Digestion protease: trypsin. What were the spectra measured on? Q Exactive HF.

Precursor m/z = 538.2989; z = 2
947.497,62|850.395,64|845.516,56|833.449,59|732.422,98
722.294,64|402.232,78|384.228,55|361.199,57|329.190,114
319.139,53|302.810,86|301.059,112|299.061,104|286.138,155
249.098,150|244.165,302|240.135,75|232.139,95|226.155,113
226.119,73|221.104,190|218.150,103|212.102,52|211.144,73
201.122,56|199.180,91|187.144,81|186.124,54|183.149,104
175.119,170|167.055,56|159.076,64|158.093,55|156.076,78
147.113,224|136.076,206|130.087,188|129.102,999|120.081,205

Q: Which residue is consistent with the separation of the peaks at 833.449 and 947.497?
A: Peak-to-peak difference 114.048; matches asparagine (N), residue mass 114.043.

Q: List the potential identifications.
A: KNGFQVGTPK
P(correct): 99%

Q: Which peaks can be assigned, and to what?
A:
129.10: y1-H2O
244.17: y2
147.11: y1
120.08: immonium F
130.09: y1-NH3
226.16: y2-H2O
402.23: y4
226.12: b2-NH3
947.50: y9
833.45: y8
384.23: y4-H2O
319.14: internal NGF